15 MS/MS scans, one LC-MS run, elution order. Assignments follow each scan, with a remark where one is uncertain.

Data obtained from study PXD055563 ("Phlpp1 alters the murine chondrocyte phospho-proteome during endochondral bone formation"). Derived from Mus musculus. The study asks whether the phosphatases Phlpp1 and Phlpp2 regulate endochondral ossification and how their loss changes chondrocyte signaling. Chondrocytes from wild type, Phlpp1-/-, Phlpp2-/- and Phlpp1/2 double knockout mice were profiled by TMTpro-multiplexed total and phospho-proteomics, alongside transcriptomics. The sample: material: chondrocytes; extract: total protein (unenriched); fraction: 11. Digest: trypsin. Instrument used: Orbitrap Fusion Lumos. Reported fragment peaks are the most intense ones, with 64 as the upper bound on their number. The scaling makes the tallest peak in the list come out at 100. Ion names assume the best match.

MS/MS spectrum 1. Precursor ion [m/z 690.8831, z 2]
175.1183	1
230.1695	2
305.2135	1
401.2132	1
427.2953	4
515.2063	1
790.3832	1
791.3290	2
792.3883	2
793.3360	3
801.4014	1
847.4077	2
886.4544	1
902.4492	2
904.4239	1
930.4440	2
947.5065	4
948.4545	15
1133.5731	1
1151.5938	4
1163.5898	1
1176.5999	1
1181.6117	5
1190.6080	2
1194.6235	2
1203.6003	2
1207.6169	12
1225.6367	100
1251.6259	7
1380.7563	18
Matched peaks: 930.4440: b(7), 902.4492: a(7), 1380.7563: parent, 305.2135: whole tag
Best match: (+304.21)-EASSGATK(+304.21) with a sodium ion in place of a proton (+21.982 Da) (unlocalised)
Match probability: 0.40
Alternatives: -

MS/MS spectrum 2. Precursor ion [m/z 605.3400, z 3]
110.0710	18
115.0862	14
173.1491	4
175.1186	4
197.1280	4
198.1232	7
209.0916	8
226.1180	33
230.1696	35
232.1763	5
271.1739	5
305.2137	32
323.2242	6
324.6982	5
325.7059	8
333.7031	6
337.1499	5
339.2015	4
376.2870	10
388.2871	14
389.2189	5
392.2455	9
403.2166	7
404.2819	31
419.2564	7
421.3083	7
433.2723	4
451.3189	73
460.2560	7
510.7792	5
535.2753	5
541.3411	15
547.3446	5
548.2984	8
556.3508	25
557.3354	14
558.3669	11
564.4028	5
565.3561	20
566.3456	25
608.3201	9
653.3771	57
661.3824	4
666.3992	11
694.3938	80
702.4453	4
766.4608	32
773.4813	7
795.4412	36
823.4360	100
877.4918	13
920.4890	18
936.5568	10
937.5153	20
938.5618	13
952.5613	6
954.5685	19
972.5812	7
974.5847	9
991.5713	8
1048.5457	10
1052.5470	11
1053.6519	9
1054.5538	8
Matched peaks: 451.3189: y(1) +K(+304.21), 566.3456: y(2) +D, 653.3771: y(3) +S, 766.4608: y(4) +L, 991.5713: y(6) +PQ, 404.2819: b(1) +(+304.21)-V, 541.3411: b(2) +H, 271.1739: b(2)++, 694.3938: b(3) +H(+15.99), 823.4360: b(4) +E, 920.4890: b(5) +P, 1048.5457: b(6) +Q, 877.4918: y(5)-NH3, 403.2166: b(4)-H2O++, 376.2870: a(1), 666.3992: a(3), 795.4412: a(4), 198.1232: internal PQ-CO, 226.1180: internal PQ, 339.2015: internal PQL, 110.0710: immonium H, 305.2137: whole tag
Best match: (+304.21)-VHH(+15.99)EPQLSDK(+304.21)
Match probability: 0.60
Alternatives: (+304.21)-VH(+15.99)HEPQLSDK(+304.21) (0.15)
The doubt is over which residue is modified.

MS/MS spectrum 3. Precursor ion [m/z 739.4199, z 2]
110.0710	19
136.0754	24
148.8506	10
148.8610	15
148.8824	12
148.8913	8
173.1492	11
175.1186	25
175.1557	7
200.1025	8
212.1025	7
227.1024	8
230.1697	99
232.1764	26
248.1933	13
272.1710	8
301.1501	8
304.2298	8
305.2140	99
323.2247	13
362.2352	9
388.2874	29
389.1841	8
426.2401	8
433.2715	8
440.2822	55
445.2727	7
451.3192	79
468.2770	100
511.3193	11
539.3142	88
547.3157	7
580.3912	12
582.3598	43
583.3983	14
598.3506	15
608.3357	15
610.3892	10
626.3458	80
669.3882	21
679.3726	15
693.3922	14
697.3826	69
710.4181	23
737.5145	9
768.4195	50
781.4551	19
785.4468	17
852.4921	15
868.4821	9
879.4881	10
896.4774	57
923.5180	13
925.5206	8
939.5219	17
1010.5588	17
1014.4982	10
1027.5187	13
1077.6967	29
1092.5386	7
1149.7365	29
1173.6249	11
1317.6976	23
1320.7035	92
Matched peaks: no assignments
Best match: no reliable match

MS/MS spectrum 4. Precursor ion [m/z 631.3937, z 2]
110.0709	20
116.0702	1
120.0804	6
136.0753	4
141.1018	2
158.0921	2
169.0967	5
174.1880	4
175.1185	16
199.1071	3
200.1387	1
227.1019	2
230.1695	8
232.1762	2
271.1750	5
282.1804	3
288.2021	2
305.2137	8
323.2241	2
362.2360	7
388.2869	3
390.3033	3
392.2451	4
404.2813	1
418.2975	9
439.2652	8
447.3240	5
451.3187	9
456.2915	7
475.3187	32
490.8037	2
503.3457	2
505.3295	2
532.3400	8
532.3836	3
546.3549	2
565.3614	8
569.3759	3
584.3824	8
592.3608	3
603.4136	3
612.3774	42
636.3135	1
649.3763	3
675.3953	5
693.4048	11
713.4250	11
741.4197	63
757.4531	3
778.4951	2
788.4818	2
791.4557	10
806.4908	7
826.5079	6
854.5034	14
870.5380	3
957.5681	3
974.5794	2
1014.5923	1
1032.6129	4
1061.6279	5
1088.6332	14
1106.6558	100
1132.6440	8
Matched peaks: 175.1185: y(1) +R, 288.2021: y(2) +I, 456.2915: y(4) +PA, 569.3759: y(5) +L, 757.4531: y(7) +ST, 870.5380: y(8) +L, 392.2451: b(1) +(+304.21)-S, 505.3295: b(2) +L, 592.3608: b(3) +S, 693.4048: b(4) +T, 806.4908: b(5) +L, 974.5794: b(7) +PA, 158.0921: y(1)-NH3, 271.1750: y(2)-NH3, 439.2652: y(4)-NH3, 675.3953: b(4)-H2O, 788.4818: b(5)-H2O, 778.4951: a(5), 305.2137: whole tag
Best match: (+304.21)-SLSTLPAIR
Match probability: 0.99
Alternatives: -

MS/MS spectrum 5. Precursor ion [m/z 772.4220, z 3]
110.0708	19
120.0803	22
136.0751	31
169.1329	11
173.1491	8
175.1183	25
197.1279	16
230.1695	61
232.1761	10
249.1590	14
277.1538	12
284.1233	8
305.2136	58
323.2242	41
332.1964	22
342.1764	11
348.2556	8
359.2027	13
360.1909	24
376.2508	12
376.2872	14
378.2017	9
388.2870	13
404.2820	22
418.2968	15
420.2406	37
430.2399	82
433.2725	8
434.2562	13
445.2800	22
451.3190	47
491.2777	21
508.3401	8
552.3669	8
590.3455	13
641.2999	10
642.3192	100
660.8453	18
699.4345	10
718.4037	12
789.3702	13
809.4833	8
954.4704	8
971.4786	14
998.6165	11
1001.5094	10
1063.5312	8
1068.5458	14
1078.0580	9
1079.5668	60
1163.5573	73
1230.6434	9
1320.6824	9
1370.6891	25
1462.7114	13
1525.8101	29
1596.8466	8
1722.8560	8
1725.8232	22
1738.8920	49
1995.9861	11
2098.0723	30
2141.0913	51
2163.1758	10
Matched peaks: 175.1183: y(1) +R, 954.4704: y(9), 1525.8101: y(14), 1596.8466: y(15) +A, 420.2406: b(1) +(+304.21)-D, 491.2777: b(2) +A, 699.4345: b(4)-H2O, 305.2136: whole tag
Best match: (+304.21)-DALLAATSRRAEQPAPGER picked at isotope +2
Match probability: 0.25
Alternatives: (+304.21)-DALLAATSRRAEQ(+0.98)PAPGER picked at isotope +1 (0.05); (+304.21)-ERGLGRPDFGHDRVPFR (0.05)

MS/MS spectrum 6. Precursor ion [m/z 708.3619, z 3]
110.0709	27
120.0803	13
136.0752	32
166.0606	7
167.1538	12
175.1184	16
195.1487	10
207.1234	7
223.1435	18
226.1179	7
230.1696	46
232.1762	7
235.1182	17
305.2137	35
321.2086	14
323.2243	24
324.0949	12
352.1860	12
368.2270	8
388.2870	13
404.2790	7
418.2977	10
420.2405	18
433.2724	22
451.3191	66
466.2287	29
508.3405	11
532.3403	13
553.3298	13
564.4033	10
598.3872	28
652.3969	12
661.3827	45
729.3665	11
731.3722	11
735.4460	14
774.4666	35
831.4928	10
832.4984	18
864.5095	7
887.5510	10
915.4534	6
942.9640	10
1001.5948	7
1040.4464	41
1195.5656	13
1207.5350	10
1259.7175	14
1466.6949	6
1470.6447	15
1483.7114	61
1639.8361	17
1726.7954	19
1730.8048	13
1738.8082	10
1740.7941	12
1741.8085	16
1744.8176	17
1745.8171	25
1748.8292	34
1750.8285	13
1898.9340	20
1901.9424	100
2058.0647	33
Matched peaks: no assignments
Best match: no reliable match

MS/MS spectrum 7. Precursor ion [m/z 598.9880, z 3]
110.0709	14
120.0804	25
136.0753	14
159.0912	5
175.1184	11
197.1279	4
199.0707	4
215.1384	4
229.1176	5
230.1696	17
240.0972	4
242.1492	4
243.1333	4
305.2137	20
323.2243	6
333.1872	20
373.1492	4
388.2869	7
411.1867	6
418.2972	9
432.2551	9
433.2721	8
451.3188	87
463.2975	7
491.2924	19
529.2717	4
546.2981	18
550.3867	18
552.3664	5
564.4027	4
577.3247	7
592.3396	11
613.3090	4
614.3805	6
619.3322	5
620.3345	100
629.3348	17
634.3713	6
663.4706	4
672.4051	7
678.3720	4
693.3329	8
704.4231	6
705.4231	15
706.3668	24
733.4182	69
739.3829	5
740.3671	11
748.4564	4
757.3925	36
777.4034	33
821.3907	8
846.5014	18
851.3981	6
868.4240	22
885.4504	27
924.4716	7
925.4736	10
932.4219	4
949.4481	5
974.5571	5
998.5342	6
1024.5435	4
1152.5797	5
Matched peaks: 175.1184: y(1) +R, 333.1872: y(3) +GT, 432.2551: y(4) +V, 546.2981: y(5) +N, 693.3329: y(6) +M(+15.99), 821.3907: y(7) +Q, 949.4481: y(8) +Q, 491.2924: b(1) +(+304.21)-W, 620.3345: b(2) +E, 733.4182: b(3) +L, 846.5014: b(4) +L, 974.5571: b(5) +Q, 529.2717: y(5)-NH3, 629.3348: y(6)-CH4SO, 757.3925: y(7)-CH4SO, 885.4504: y(8)-CH4SO, 932.4219: y(8)-NH3, 998.5342: y(9)-CH4SO, 463.2975: a(1), 592.3396: a(2), 705.4231: a(3), 159.0912: immonium W, 305.2137: whole tag
Best match: (+304.21)-WELLQQM(+15.99)NVGTR
Match probability: 0.99
Alternatives: -

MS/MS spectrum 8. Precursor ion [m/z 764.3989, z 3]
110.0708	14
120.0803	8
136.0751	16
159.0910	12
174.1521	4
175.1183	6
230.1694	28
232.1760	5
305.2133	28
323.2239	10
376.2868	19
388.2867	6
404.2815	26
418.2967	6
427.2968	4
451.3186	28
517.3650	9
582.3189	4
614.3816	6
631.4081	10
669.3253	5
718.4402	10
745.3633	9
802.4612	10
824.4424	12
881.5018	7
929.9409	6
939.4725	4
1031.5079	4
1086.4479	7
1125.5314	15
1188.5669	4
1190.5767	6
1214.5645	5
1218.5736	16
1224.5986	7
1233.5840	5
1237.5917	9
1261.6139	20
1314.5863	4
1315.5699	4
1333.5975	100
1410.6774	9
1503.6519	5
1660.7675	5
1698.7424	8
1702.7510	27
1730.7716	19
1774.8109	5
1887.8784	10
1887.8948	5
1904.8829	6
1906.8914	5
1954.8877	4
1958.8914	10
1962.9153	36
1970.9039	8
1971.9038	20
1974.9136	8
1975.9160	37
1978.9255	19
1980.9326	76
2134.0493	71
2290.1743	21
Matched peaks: 451.3186: y(1) +K(+304.21), 614.3816: y(2) +Y, 802.4612: y(4) +ST, 939.4725: y(5) +D(+21.98), 1125.5314: y(7) +GE, 1224.5986: y(8) +V, 1410.6774: y(9) +W, 1660.7675: y(11) +SY, 1774.8109: y(12) +N, 1887.8948: y(13) +L, 404.2815: b(1) +(+304.21)-V, 517.3650: b(2) +L, 631.4081: b(3) +N, 718.4402: b(4) +S, 881.5018: b(5) +Y, 376.2868: a(1), 136.0751: immonium Y, 159.0910: immonium W, 305.2133: whole tag
Best match: (+304.21)-VLNSYWVGEDSTYK(+304.21) and a sodium ion in place of a proton (+21.982 Da), position not fixed by the fragments
Match probability: 0.90
Alternatives: -

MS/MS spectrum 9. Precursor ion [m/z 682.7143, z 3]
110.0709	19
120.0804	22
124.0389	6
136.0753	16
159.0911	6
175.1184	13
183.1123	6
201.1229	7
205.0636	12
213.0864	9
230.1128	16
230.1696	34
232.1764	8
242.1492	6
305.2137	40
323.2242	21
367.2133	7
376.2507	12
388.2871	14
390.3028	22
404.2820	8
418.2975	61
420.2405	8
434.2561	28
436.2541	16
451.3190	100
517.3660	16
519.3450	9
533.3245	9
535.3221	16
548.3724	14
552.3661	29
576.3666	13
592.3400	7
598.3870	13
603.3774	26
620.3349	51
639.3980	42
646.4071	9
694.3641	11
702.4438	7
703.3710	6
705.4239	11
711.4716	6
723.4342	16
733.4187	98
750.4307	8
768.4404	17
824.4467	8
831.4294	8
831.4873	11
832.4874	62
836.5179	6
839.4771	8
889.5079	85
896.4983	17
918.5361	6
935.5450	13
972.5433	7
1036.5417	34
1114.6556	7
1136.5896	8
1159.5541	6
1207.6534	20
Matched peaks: 451.3190: y(1) +K(+304.21), 552.3661: y(2) +T, 639.3980: y(3) +S, 768.4404: y(4) +E, 839.4771: y(5) +A, 420.2405: y(5)++, 896.4983: y(6) +G, 434.2561: b(1) +(+304.21)-E, 620.3349: b(2) +W, 733.4187: b(3) +L, 832.4874: b(4) +V, 889.5079: b(5) +G, 1036.5417: b(6) +M(+15.99), 750.4307: y(4)-H2O, 972.5433: b(6)-CH4SO, 592.3400: a(2), 705.4239: a(3), 205.0636: internal GM(+15.99), 242.1492: internal LGA, 159.0911: immonium W, 305.2137: whole tag
Best match: (+304.21)-EWLVGM(+15.99)LGAESTK(+304.21) picked at isotope +1
Match probability: 0.99
Alternatives: -

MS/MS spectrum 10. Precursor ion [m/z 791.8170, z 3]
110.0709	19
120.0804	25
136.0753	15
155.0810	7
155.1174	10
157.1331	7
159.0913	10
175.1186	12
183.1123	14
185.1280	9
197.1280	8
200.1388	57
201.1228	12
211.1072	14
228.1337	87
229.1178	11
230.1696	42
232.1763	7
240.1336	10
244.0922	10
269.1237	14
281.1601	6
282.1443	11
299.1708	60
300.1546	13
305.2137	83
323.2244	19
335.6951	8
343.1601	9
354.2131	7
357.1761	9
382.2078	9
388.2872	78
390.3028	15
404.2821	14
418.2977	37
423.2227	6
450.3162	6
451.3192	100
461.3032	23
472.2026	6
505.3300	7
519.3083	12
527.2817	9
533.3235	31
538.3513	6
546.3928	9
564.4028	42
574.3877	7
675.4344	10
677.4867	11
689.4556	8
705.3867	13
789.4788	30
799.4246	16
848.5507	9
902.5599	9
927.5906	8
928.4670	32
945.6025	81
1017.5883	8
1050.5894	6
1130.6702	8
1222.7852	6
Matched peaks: 451.3192: y(1) +K(+304.21), 564.4028: y(2) +L, 677.4867: y(3) +L, 848.5507: y(5) +GN, 945.6025: y(6) +P, 689.4556: y(7)++ +K(+304.21), 228.1337: b(2) +NL, 299.1708: b(3) +A, 527.2817: b(5) +LD, 546.3928: y(2)-H2O, 211.1072: b(2)-NH3, 281.1601: b(3)-H2O, 282.1443: b(3)-NH3, 200.1388: a(2), 269.1237: internal PGN, 300.1546: internal ALD, 343.1601: internal DIN, 357.1761: internal INE, 382.2078: internal PGNL, 472.2026: internal DINE, 675.4344: internal ELK(+304.21), 789.4788: internal NELK(+304.21), 305.2137: whole tag
Best match: NLALDINELK(+304.21)PGNLLK(+304.21)
Match probability: 0.99
Alternatives: -

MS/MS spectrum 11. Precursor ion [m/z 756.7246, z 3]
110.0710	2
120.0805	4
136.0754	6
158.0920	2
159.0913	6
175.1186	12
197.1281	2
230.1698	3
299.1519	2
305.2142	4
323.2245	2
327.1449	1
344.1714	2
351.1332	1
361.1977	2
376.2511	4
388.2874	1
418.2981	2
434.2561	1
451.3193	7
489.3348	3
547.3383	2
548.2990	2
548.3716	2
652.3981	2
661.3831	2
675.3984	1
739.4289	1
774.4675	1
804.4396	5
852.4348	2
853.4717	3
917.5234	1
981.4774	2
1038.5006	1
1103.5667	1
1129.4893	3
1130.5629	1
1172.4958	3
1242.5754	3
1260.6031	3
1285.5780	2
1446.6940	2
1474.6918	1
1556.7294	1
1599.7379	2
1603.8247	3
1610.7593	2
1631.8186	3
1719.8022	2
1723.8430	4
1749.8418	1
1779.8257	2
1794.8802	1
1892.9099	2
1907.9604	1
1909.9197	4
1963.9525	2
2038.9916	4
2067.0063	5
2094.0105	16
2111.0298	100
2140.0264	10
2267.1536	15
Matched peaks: 175.1186: y(1) +R, 361.1977: y(2) +W, 852.4348: y(6), 981.4774: y(7) +E, 1779.8257: y(14), 1892.9099: y(15) +L, 376.2511: b(1) +(+304.21)-A, 489.3348: b(2) +L, 652.3981: b(3) +Y, 739.4289: b(4) +S, 853.4717: b(5) +N, 1631.8186: b(12), 1794.8802: b(13) +Y, 1907.9604: b(14) +L, 158.0920: y(1)-NH3, 344.1714: y(2)-NH3, 1172.4958: y(9)-NH3, 1285.5780: y(10)-NH3, 1599.7379: y(13)-NH3, 1603.8247: a(12), 136.0754: immonium Y, 159.0913: immonium W, 305.2142: whole tag
Best match: (+304.21)-ALYSNILGEENTYLWR and a sodium ion in place of a proton (+21.982 Da), position not fixed by the fragments
Match probability: 0.90
Alternatives: -

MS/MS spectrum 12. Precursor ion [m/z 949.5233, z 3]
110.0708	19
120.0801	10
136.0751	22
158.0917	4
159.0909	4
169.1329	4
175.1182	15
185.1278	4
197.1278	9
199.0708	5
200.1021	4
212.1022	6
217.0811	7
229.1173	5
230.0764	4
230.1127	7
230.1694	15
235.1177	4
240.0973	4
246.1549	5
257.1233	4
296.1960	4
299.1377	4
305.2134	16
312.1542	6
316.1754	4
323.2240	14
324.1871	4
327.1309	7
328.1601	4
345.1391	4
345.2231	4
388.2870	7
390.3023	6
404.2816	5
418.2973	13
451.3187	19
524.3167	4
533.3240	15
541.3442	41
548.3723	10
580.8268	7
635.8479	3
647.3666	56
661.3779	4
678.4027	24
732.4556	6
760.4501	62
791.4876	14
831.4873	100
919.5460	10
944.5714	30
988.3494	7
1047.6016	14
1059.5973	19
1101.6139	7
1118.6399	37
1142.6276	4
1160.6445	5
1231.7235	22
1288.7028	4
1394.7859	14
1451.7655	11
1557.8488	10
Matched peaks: 175.1182: y(1) +R, 246.1549: y(2) +A, 345.2231: y(3) +V, 541.3442: y(5) +PV, 678.4027: y(6) +H, 791.4876: y(7) +I, 919.5460: y(8) +Q, 1047.6016: y(9) +Q, 1118.6399: y(10) +A, 1231.7235: y(11) +L, 1394.7859: y(12) +Y, 1557.8488: y(13) +Y, 418.2973: b(1) +(+304.21)-L, 533.3240: b(2) +D, 647.3666: b(3) +N, 760.4501: b(4) +L, 831.4873: b(5) +A, 944.5714: b(6) +I, 1059.5973: b(7) +D, 1160.6445: b(8) +T, 1288.7028: b(9) +Q, 1451.7655: b(10) +Y, 158.0917: y(1)-NH3, 661.3779: y(6)-NH3, 1101.6139: y(10)-NH3, 1142.6276: b(8)-H2O, 390.3023: a(1), 732.4556: a(4), 169.1329: internal PV-CO, 185.1278: internal LA, 197.1278: internal PV, 199.0708: internal DT-H2O, 200.1021: internal AQ, 212.1022: internal TQ-H2O, 217.0811: internal DT, 229.1173: internal ID, 230.0764: internal DN, 230.1127: internal TQ, 235.1177: internal HP, 257.1233: internal QQ, 296.1960: internal PVV, 299.1377: internal YY-CO, 327.1309: internal YY, 328.1601: internal AQQ, 345.1391: internal DTQ, 110.0708: immonium H, 136.0751: immonium Y, 305.2134: whole tag
Best match: (+304.21)-LDNLAIDTQYYLAQQIHPVVAR picked at isotope +1
Match probability: 0.99
Alternatives: -

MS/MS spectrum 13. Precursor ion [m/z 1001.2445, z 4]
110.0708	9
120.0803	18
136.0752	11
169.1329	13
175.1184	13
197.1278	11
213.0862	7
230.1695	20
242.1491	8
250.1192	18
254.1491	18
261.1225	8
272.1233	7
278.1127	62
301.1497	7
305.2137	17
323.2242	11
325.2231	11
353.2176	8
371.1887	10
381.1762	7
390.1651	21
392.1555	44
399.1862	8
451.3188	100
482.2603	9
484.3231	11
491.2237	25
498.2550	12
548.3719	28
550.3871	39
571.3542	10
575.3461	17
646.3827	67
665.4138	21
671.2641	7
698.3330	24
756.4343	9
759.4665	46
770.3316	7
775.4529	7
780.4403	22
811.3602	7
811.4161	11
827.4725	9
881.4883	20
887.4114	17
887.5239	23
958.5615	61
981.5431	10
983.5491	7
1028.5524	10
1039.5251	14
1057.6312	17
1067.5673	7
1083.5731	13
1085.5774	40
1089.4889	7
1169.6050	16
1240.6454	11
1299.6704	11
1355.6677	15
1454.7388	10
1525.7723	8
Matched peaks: 451.3188: y(1) +K(+304.21), 550.3871: y(2) +V, 665.4138: y(3) +D, 780.4403: y(4) +D, 881.4883: y(5) +T, 1028.5524: y(6) +F, 1085.5774: y(7) +G, 1299.6704: y(9) +DV, 278.1127: b(2) +NY, 392.1555: b(3) +N, 491.2237: b(4) +V, 1067.5673: y(7)-H2O, 250.1192: a(2), 254.1491: internal PVG, 272.1233: internal AEA, 353.2176: internal PVGV, 390.1651: internal PYE, 399.1862: internal PDSV, 482.2603: internal PVGVE, 498.2550: internal PDSVV, 120.0803: immonium F, 136.0752: immonium Y, 305.2137: whole tag
Best match: NYNVPYEPDSVVMAEAPVGVETDLIDVGFTDDVK(+304.21)
Match probability: 0.90
Alternatives: -

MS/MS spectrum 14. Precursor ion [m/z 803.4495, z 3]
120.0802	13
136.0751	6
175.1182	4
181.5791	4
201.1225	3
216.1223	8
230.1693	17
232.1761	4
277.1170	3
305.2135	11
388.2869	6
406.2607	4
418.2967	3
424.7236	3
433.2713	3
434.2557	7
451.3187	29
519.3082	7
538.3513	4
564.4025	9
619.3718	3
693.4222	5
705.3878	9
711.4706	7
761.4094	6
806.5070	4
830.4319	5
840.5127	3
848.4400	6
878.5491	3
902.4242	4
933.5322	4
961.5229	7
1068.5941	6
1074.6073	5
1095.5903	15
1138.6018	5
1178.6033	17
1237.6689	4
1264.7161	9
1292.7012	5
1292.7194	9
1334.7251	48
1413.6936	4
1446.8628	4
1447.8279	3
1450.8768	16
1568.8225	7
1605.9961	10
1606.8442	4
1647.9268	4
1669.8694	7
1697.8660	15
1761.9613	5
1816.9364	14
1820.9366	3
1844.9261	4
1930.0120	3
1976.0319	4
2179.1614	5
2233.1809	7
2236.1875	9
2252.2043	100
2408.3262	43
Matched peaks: 451.3187: y(1) +K(+304.21), 564.4025: y(2) +L, 711.4706: y(3) +F, 840.5127: y(4) +E, 1138.6018: y(6) +FE(+21.98), 1237.6689: y(7) +V, 1334.7251: y(8) +P, 1647.9268: y(11) +SLL, 1761.9613: y(12) +N, 434.2557: b(1) +(+304.21)-E, 761.4094: b(4) +NVN, 848.4400: b(5) +S, 961.5229: b(6) +L, 1074.6073: b(7) +L, 1568.8225: b(11), 1697.8660: b(12) +E, 1844.9261: b(13) +F, 830.4319: b(5)-H2O, 406.2607: a(1), 619.3718: a(3), 933.5322: a(6), 1669.8694: a(12), 1816.9364: a(13), 2408.3262: parent, 120.0802: immonium F, 305.2135: whole tag
Best match: (+304.21)-ENVNSLLPVFEEFLK(+304.21), carrying a sodium ion in place of a proton (+21.982 Da) at an undetermined site
Match probability: 0.90
Alternatives: -

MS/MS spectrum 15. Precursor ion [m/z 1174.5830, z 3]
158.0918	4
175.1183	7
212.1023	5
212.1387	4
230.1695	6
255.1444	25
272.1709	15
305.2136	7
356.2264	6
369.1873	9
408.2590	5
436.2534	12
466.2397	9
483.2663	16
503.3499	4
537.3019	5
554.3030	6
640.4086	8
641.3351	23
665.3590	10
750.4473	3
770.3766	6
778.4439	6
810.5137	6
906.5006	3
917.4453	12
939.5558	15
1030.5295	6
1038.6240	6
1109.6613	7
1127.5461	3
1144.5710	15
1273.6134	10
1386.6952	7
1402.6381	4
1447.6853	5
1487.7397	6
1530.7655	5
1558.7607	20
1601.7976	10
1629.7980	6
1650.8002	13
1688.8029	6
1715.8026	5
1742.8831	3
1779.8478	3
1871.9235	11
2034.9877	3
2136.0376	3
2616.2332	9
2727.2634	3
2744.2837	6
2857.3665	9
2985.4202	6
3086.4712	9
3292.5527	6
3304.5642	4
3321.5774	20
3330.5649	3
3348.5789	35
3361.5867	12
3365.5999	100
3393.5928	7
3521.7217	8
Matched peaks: no assignments
Best match: no reliable match